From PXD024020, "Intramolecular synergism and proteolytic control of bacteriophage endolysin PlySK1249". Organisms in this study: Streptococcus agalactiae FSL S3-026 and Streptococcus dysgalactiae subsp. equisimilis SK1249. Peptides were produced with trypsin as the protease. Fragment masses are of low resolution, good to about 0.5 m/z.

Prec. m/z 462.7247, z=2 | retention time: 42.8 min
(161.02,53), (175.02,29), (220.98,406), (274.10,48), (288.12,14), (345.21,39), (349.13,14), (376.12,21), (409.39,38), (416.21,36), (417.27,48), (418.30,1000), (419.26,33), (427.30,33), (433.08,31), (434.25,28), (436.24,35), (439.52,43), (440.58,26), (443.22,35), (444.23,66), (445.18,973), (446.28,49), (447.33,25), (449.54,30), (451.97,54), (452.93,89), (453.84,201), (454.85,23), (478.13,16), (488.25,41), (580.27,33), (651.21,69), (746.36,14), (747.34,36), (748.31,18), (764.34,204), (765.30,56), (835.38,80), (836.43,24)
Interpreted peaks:
161.02 y2
274.10 y3
345.21 y4
417.27 b4
580.27 b5
651.21 b6
764.34 b7
835.38 b8
746.36 b7-H2O
747.34 b7-NH3
453.84 prec-H2O++
748.31 b7-NH3 iso1
765.30 b7 iso1
836.43 b8 iso1
Match: NTNSYALAA
ID confidence: 99%
Mods: none; Monoisotopic mass: 923.4349 Da; Share of listed intensity explained: 22%; Bond coverage: 5 of 8; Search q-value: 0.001; Source protein: Proteolysis tag peptide encoded by tmRNA Strep_agala_2603VR (tmRNA Strep_agala_2603VR, V6CH53); Location: 3-11; Measured neutral mass: 923.435 Da; Order not shown by the fragments: N1-S4